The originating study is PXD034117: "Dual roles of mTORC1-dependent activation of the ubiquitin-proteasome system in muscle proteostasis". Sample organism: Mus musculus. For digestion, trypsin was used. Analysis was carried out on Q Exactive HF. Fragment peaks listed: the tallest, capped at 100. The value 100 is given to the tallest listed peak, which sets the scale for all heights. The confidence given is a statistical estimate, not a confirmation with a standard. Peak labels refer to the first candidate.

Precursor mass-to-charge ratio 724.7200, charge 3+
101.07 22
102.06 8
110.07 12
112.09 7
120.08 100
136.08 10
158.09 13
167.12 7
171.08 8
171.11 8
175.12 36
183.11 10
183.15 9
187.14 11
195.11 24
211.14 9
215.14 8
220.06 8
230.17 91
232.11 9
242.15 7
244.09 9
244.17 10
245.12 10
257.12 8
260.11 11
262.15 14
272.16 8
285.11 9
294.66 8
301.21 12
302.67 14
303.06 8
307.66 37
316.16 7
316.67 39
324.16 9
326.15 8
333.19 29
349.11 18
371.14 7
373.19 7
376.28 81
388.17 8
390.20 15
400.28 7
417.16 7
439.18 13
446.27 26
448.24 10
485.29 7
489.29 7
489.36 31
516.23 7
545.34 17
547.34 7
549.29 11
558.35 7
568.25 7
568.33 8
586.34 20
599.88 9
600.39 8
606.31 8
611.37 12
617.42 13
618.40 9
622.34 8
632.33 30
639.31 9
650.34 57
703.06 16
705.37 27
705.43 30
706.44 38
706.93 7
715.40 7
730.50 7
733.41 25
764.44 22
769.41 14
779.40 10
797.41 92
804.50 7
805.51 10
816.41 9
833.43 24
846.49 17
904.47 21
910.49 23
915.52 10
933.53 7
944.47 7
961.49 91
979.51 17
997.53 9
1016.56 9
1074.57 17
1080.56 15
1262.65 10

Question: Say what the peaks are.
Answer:
y1 175.12
y2 262.15
y3 333.19
y4 446.27
y5 545.34
y6 705.37
y7 833.43
y8 904.47
y9 961.49
y10 1074.57
y12 1262.65
b1 301.21
b2 448.24
b3 549.29
b4 650.34
b5 797.41
b6 910.49
b7 997.53
y1-NH3 158.09
y2-NH3 245.12
y3-NH3 316.16
y7-NH3 816.41
y9-NH3 944.47
b3-CH4SO 485.29
b4-CH4SO 586.34
b4-H2O 632.33
b5-CH4SO 733.41
b5-H2O 779.40
b6-CH4SO 846.49
b7-CH4SO 933.53
b7-H2O 979.51
b8-H2O 1080.56
a4 622.34
a5 769.41
LG internal 171.11
TL-CO internal 187.14
TL internal 215.14
C[Carbamidomethyl]V-CO internal 232.11
LGA internal 242.15
GAQ internal 257.12
C[Carbamidomethyl]V internal 260.11
TLG internal 272.16
C[Carbamidomethyl]VI internal 373.19
QC[Carbamidomethyl]V internal 388.17
GAQC[Carbamidomethyl] internal 417.16
imm. Q 101.07
imm. R-NH3 112.09
imm. F 120.08
intact tag 230.17

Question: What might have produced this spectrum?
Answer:
#1 [TMT6plex]-AM[Oxidation]TTFLSTLGAQC[Carbamidomethyl]VIASR, 0.99